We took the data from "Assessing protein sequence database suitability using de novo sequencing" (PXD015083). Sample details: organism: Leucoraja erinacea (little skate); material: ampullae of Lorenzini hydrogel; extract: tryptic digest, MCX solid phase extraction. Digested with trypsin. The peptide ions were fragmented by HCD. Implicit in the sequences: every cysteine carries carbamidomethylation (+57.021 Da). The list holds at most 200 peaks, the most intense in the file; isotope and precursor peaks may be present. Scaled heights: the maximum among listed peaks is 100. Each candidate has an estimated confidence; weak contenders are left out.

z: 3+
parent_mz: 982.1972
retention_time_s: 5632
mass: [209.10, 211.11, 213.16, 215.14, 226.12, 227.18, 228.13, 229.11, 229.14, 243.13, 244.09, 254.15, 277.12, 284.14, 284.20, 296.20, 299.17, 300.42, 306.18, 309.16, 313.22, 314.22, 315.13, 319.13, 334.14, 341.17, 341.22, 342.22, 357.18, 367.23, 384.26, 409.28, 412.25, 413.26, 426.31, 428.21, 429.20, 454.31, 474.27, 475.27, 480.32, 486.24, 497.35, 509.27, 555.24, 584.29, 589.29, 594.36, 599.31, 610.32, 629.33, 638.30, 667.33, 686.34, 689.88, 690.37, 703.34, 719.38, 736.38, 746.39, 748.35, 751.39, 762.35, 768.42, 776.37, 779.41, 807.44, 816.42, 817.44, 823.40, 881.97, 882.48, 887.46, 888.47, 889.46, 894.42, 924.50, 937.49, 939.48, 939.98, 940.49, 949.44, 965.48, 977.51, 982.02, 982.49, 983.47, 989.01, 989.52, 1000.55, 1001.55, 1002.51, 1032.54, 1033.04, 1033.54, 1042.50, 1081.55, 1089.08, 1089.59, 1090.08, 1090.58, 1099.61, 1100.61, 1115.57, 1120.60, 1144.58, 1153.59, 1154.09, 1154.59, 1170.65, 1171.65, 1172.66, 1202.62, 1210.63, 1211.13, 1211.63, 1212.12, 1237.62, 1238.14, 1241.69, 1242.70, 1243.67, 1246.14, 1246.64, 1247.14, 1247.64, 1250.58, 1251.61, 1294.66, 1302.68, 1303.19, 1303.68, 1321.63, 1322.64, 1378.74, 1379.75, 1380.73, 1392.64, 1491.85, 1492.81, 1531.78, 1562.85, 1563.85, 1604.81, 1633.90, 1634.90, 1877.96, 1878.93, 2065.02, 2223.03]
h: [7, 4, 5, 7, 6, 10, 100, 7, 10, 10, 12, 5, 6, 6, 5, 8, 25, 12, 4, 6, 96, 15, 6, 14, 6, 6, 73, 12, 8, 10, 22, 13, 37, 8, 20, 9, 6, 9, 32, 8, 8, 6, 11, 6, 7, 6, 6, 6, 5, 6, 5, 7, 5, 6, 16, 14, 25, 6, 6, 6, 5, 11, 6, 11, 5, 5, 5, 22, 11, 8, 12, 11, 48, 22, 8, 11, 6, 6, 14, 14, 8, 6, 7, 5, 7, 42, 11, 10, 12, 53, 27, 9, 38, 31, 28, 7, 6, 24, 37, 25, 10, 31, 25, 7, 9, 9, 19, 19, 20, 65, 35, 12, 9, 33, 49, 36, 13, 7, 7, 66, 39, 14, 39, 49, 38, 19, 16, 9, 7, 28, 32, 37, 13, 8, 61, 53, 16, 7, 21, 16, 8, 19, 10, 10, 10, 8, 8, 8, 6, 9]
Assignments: 209.10 HA internal, 213.16 VI internal, 215.14 EL-CO internal, 227.18 IL internal, 228.13 b3, 229.14 b3 isotope, 243.13 EL internal, 244.09 NE internal, 284.20 GIL internal, 299.17 LAN internal, 313.22 a4, 314.22 a4 isotope, 315.13 ANE internal, 341.22 b4, 342.22 b4 isotope, 357.18 NEL internal, 412.25 ILAN internal, 413.26 ILAN internal isotope, 426.31 a5, 428.21 LANE internal, 454.31 b5, 589.29 y5, 689.88 y13++, 690.37 y13++ isotope, 703.34 y6, 751.39 b8-NH3, 768.42 b8, 816.42 y7, 881.97 y17++, 887.46 y8, 888.47 y8 isotope, 939.48 y18++, 939.98 y18++ isotope, 940.49 y18++ 2nd isotope, 989.01 y19++, 1000.55 y9, 1001.55 y9 isotope, 1032.54 y20++, 1033.04 y20++ isotope, 1033.54 y20++ 2nd isotope, 1089.08 y21++, 1089.59 y21++ isotope, 1099.61 y10, 1100.61 y10 isotope, 1144.58 y22-H2O++, 1153.59 y22++, 1154.09 y22++ isotope, 1154.59 y22++ 2nd isotope, 1170.65 y11, 1171.65 y11 isotope, 1172.66 y11 2nd isotope, 1210.63 y23++, 1211.13 y23++ isotope, 1211.63 y23++ 2nd isotope, 1212.12 y23++ 3rd isotope, 1237.62 y24-NH3++, 1241.69 y12, 1242.70 y12 isotope, 1246.14 y24++, 1246.64 y24++ isotope, 1247.14 y24++ 2nd isotope, 1247.64 y24++ 3rd isotope, 1294.66 b13-NH3, 1302.68 y25++, 1303.19 y25++ isotope, 1303.68 y25++ 2nd isotope, 1378.74 y13, 1379.75 y13 isotope, 1491.85 y14, 1562.85 y15, 1563.85 y15 isotope, 1633.90 y16, 1634.90 y16 isotope, 1877.96 y18
Putative peptide: IGGILANELSVDEAALHAAVIAINEAVDR - 99%
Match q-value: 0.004; Residues whose order the peaks leave open: I1-G3, E25-R29